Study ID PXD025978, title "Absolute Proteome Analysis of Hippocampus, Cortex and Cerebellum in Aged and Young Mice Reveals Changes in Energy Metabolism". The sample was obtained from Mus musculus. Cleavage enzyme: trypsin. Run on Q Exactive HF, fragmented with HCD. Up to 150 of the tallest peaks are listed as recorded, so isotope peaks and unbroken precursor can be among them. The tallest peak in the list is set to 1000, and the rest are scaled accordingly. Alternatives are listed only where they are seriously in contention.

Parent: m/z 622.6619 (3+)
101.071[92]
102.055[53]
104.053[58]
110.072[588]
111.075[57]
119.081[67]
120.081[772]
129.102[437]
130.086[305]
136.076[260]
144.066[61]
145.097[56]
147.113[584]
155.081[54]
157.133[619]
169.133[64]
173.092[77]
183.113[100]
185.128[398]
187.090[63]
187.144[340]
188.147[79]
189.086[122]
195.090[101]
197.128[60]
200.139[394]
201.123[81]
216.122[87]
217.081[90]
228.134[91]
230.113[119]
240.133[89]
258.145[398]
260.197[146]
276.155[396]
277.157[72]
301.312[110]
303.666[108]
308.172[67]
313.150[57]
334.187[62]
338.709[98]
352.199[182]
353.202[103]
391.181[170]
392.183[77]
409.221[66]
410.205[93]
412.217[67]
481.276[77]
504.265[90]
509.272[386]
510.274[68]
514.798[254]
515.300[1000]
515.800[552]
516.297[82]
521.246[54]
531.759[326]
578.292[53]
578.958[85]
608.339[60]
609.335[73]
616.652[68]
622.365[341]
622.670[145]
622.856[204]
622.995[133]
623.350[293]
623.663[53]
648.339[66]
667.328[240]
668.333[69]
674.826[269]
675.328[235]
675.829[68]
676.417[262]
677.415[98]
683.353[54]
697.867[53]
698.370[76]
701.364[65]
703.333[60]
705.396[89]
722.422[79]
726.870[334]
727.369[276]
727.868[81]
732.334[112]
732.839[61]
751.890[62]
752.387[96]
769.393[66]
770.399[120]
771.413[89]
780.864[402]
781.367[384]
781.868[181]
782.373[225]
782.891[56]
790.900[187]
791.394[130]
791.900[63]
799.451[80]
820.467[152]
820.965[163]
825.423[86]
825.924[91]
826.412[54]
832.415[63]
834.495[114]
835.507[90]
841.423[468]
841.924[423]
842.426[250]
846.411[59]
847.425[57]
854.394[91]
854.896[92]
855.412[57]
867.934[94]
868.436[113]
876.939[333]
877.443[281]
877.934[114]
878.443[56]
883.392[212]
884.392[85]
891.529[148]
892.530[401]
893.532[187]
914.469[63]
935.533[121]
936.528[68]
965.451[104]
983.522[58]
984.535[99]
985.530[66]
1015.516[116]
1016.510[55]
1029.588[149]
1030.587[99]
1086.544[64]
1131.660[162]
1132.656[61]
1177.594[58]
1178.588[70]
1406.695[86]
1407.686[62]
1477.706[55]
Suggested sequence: LATQSNRLVTDYLDEK (90%)
Mods: none
Formula: C80H132N22O29
Calculated mass: 1864.9531 Da
Precursor error: +5.8 ppm
Explained intensity: 32%
Bond coverage: 11 of 15
Species: Mus musculus
Residues the ladder does not order: N6-R7, L8-D11
What each peak is: 101.071 -> immonium Q | 102.055 -> immonium E | 129.102 -> y1-H2O | 130.086 -> y1-NH3 | 136.076 -> immonium Y | 147.113 -> y1 | 157.133 -> a2 | 185.128 -> b2 | 187.090 -> y3-H2O++ | 258.145 -> y2-H2O | 276.155 -> y2 | 277.157 -> y2 13C | 391.181 -> y3 | 392.183 -> internal DYL | 504.265 -> y4 | 616.652 -> p-H2O+++ | 667.328 -> y5 | 668.333 -> y5 13C | 683.353 -> y11++ | 726.870 -> y12++ | 727.369 -> y12++ 13C | 727.868 -> y12++ 13C2 | 771.413 -> b7 | 790.900 -> y13++ | 832.415 -> y14-H2O++ | 841.423 -> y14++ | 841.924 -> y14++ 13C | 842.426 -> y14++ 13C2 | 867.934 -> y15-H2O++ | 868.436 -> y15-H2O++ 13C | 876.939 -> y15++ | 877.443 -> y15++ 13C | 965.451 -> y8-NH3
Further peaks fit a co-eluting peptide: TIHGLIYNALK, charge 2, m/z 621.86; its peaks: 260.197 -> y2 | 352.199 -> b3 | 409.221 -> b4 | 608.339 -> y5 | 891.529 -> y8